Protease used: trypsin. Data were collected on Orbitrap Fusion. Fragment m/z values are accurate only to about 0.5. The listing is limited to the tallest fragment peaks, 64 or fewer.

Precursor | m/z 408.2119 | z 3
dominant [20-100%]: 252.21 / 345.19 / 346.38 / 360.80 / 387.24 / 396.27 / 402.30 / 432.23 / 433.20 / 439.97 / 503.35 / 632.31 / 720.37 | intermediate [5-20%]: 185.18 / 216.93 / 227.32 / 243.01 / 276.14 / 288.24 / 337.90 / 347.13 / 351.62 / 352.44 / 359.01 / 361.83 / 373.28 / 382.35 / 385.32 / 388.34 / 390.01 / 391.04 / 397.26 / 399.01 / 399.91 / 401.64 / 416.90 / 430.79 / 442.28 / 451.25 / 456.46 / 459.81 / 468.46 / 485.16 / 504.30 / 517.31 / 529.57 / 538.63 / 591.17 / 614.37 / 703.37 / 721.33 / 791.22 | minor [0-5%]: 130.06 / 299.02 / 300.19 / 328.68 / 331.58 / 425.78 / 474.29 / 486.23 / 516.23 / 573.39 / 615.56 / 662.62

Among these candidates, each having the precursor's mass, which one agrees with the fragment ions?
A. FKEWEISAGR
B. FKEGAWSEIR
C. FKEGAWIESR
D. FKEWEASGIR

D

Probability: 0.99
Fragment ions: 288.24 (y2), 345.19 (y3), 432.23 (y4), 503.35 (y5), 252.21 (y5^2), 632.31 (y6), 474.29 (y8^2), 276.14 (b2), 591.17 (b4), 720.37 (b5), 360.80 (b5^2), 791.22 (b6), 396.27 (b6^2), 439.97 (b7^2), 468.46 (b8^2), 351.62 (b5-18^2), 430.79 (b7-18^2), 387.24 (b6-18^2 or b3-18), 402.30 (precursor-18^3), 433.20 (y4+i), 504.30 (y5+i), 721.33 (b5+i)